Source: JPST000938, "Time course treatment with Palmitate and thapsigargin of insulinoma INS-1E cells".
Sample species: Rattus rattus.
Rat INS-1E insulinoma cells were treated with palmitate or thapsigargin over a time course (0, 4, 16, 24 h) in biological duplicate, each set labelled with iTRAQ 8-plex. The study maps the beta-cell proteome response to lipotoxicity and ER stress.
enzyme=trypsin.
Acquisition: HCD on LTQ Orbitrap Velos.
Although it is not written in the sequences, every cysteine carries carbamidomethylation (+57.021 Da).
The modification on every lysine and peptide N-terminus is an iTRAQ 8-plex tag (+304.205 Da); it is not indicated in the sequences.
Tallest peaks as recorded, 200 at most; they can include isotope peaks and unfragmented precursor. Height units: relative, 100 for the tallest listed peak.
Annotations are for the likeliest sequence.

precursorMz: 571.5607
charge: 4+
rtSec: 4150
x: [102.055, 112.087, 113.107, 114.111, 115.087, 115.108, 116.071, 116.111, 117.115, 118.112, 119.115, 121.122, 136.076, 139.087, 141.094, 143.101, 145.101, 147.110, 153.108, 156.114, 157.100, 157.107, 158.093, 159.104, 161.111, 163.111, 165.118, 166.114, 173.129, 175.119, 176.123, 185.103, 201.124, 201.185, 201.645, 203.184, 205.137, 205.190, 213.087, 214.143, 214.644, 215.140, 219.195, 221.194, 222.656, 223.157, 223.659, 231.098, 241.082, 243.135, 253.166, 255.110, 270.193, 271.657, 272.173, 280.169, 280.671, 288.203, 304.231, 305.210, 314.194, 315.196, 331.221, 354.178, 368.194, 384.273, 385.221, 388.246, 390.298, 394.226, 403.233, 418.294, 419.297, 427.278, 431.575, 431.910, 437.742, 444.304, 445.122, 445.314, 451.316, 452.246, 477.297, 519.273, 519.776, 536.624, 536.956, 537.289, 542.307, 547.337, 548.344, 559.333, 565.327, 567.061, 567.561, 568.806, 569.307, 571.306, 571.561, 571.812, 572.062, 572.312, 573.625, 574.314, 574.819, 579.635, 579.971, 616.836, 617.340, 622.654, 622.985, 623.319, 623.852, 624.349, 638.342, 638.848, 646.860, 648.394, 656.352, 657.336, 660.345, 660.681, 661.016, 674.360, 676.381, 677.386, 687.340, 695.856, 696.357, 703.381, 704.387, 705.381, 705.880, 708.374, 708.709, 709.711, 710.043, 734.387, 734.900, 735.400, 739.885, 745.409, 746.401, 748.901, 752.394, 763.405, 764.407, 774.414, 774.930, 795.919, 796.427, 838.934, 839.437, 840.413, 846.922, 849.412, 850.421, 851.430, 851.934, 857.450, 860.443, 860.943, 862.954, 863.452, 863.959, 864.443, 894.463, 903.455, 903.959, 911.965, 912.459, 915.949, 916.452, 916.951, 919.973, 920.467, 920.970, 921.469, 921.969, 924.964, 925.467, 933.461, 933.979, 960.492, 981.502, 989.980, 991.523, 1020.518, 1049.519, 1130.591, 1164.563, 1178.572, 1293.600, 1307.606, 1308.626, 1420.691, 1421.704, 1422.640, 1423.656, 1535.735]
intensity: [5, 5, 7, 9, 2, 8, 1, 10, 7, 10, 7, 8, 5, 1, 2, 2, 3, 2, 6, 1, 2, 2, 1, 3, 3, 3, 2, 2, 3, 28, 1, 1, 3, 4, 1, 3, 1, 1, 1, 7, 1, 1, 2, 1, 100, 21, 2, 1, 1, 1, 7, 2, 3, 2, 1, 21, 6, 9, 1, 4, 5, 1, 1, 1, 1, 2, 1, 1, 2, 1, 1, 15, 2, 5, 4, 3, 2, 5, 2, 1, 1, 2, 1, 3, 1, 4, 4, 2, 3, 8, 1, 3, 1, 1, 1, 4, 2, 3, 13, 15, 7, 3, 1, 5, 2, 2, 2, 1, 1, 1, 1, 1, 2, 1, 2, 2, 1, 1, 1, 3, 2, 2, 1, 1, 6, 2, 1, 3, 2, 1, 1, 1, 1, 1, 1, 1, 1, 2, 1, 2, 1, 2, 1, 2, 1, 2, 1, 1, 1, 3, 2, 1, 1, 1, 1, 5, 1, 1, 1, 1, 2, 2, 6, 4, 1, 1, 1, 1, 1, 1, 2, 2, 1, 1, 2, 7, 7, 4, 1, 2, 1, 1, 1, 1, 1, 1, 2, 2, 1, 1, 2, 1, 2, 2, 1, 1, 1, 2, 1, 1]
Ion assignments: E immonium 102.055; R-NH3 immonium 112.087; reporter ion 113.107; reporter ion 114.111; reporter ion 115.108; reporter ion 116.111; reporter ion 117.115; reporter ion 118.112; reporter ion 119.115; reporter ion 121.122; Y immonium 136.076; y(1)-H2O 157.107; y(1)-NH3 158.093; y(2)++ 166.114; int. SI-CO 173.129; y(1) 175.119; y(1) isotope 176.123; int. SI 201.124; y(3)-NH3++ 214.143; y(3)-NH3++ isotope 214.644; y(3)++ 222.656; y(3)++ isotope 223.157; y(3)++ 2nd isotope 223.659; int. IR 270.193; y(4)-NH3++ 271.657; y(4)++ 280.169; y(4)++ isotope 280.671; tag ion 305.210; y(2)-NH3 314.194; y(2)-NH3 isotope 315.196; y(2) 331.221; y(6)-H2O++ 385.221; a(1) 390.298; y(6)++ 394.226; b(1) 418.294; b(1) isotope 419.297; y(3)-NH3 427.278; y(10)+++ 431.575; y(10)+++ isotope 431.910; y(7)++ 437.742; y(3) 444.304; y(3) isotope 445.314; y(8)++ 519.273; y(8)++ isotope 519.776; y(13)+++ 536.624; y(13)+++ isotope 536.956; y(13)+++ 2nd isotope 537.289; y(4)-NH3 542.307; b(2) 547.337; b(2) isotope 548.344; y(4) 559.333; p-H2O++++ 567.061; y(9)++ 568.806; y(9)++ isotope 569.307; p++++ 571.561; p++++ isotope 571.812; p++++ 2nd isotope 572.062; p++++ 3rd isotope 572.312; b(7)++ 574.314; b(7)++ isotope 574.819; y(14)+++ 579.635; y(14)+++ isotope 579.971; y(15)+++ 622.654; y(15)+++ isotope 622.985; y(15)+++ 2nd isotope 623.319; b(8)++ 623.852; b(8)++ isotope 624.349; y(10)-NH3++ 638.342; y(10)-NH3++ isotope 638.848; y(10)++ 646.860; a(3) 648.394; y(5)-H2O 656.352; y(5)-NH3 657.336; y(5) 674.360; b(3) 676.381; b(3) isotope 677.386; y(11)-NH3++ 695.856; y(11)-NH3++ isotope 696.357; b(9)++ 705.381; b(9)++ isotope 705.880; b(10)-H2O++ 739.885; b(4)-H2O 745.409; b(4)-H2O isotope 746.401; b(10)++ 748.901; y(12)-NH3++ 752.394; b(4) 763.405; b(4) isotope 764.407; y(13)-NH3++ 795.919; y(13)-NH3++ isotope 796.427; y(7)-NH3 857.450; y(14)-NH3++ 860.443; y(14)-NH3++ isotope 860.943; b(12)++ 862.954; b(12)++ isotope 863.452; b(12)++ 2nd isotope 863.959; b(13)-NH3++ 911.965; b(13)-NH3++ isotope 912.459; b(13)++ 920.467; b(13)++ isotope 920.970; b(13)++ 2nd isotope 921.469; b(13)++ 3rd isotope 921.969; y(15)-NH3++ 924.964; y(15)-NH3++ isotope 925.467; y(15)++ 933.461; b(6) 991.523; y(8)-NH3 1020.518; b(7)-NH3 1130.591
Assignment: IEESIDRVYSLDDIRR
P(correct): 0.99
Theoretical neutral mass: 2282.2173 Da
Explained intensity: 77%
Cleavages seen: 14 of 15
Source protein: DNA replication licensing factor MCM6 (Mcm6, Q62724)
Protein positions: 245-260
Measured neutral mass: 2282.214 Da
Stretches of unproven order: I5-D6